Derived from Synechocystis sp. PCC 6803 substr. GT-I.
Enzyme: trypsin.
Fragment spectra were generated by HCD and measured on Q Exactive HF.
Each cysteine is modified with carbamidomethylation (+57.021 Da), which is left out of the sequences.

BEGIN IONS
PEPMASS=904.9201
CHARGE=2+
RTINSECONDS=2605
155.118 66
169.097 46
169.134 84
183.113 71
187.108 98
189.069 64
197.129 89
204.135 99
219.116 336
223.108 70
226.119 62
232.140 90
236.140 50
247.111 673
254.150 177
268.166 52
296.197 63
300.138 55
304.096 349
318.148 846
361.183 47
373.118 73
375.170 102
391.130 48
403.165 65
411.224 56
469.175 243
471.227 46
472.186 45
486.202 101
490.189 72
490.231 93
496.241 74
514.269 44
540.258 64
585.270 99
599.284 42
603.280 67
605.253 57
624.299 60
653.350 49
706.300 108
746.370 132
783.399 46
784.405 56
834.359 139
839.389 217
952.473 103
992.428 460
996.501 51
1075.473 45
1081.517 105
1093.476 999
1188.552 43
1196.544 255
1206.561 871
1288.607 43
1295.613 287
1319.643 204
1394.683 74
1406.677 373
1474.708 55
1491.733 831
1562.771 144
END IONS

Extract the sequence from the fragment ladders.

Converting the precursor at m/z 904.9201 (2+) to neutral mass gives 1807.826 Da.

From the C-terminus, the y series, with water plus one proton (19.018) as its origin:
y2 232.140: +213.122 = tentatively G + R, or N + V, order unknown
y3 361.183: +129.043 = E
y4 490.231: +129.048 = E
y5 605.253: +115.022 = D
y6 706.300: +101.047 = T
y7 834.359: +128.059 = Q
y9 992.428: +158.069 = tentatively A + S, or G + T, order unknown
y10 1093.476: +101.048 = T
y11 1206.561: +113.085 = L/I
y12 1319.643: +113.082 = L/I
y13 1406.677: +87.034 = S
The whole peptide (MH+) lies 402.16 above the last y ion, matching a stretch of undetermined residues

The b series goes from the N-terminus, and its starting value is a proton (1.007):
b2 189.069: +188.062 = tentatively G + M, or S + T, order unknown
b3 304.096: +115.027 = D
b4 403.165: +99.069 = V
b6 603.280: +200.115 = tentatively L/I + S, or T + V, order unknown

Sequence with mass gaps: {188.062}DVSLLT{158.069}QTDEE{213.122}. Leu and Ile weigh the same, so both are written L.

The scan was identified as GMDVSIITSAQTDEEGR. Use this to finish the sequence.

188.062 Da is GM, whose residues add up to 188.062.
158.069 Da is SA, whose residues add up to 158.069.
213.122 Da is GR, whose residues add up to 213.123.
Total: 1807.826 Da calculated, 1807.826 Da from the precursor.

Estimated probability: 99%
Matched peaks:
| m/z | ion |
|---|---|
| 169.097 | internal VS-H2O |
| 187.108 | internal VS |
| 189.069 | b2 |
| 232.140 | y2 |
| 304.096 | b3 |
| 361.183 | y3 |
| 375.170 | a4 |
| 403.165 | b4 |
| 472.186 | b5-H2O |
| 490.231 | y4 |
| 585.270 | b6-H2O |
| 603.280 | b6 |
| 605.253 | y5 |
| 706.300 | y6 |
| 834.359 | y7 |
| 992.428 | y9 |
| 1075.473 | y10-H2O |
| 1093.476 | y10 |
| 1188.552 | y11-H2O |
| 1206.561 | y11 |
| 1319.643 | y12 |
| 1406.677 | y13 |
Probable co-eluting peptide: M(+15.99)VAPVVDEISQQYEGK (2+), giving y2 204.135, b2 247.111, b3 318.148, y4 496.241, b5 514.269, y5 624.299, y7 839.389, y8 952.473, y9 1081.517, y10 1196.544, y11 1295.613, y12 1394.683, y13 1491.733, y14 1562.771